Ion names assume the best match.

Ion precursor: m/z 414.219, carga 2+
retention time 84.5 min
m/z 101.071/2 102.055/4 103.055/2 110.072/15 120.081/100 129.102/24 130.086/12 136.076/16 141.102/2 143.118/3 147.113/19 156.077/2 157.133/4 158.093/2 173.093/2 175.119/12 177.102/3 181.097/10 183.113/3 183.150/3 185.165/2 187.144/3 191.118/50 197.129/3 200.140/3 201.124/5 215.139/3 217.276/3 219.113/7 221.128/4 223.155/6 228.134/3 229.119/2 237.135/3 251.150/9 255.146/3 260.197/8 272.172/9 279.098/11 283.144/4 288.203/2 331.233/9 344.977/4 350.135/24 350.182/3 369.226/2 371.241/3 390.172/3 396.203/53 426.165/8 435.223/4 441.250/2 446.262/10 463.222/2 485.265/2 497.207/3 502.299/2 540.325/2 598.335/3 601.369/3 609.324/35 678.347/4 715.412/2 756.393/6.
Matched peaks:
147.113,y1 +K
260.197,y2 +I
331.233,y3 +A
446.262,y4 +D
609.324,y5 +Y
756.393,y6 +F
219.113,b2 +AF
497.207,b4 +YD
129.102,y1-H2O
130.086,y1-NH3
191.118,a2
279.098,int(YD)
350.135,int(YDA)
426.165,int(FYD)
463.222,int(YDAI)
120.081,imm(F)
136.076,imm(Y)
Likeliest peptide: AFYDAIK (99%)
Elemental formula: C40H58N8O11 | Calculated monoisotopic mass: 826.4225 Da | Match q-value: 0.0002 | From protein: Gamma-aminobutyric acid type B receptor subunit 2 (GABBR2, O75899) | Protein positions: 116-122 | Taxon: Homo sapiens | Precursor neutral mass: 826.423 Da | Residues the ladder does not order: none

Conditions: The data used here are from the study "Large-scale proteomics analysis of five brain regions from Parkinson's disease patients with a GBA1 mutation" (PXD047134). Sample origin: Homo sapiens. Tissue lysed in 5% SDS, S-Trap digestion with trypsin, nanoUPLC C18 (T3 HSS) 150 min gradient, Q Exactive HFX, data-dependent acquisition Top20. Recorded for this sample: material: brain tissue; clinical group: idiopathic Parkinson's disease. The sample was digested using trypsin. The technique used to fragment the peptides was HCD.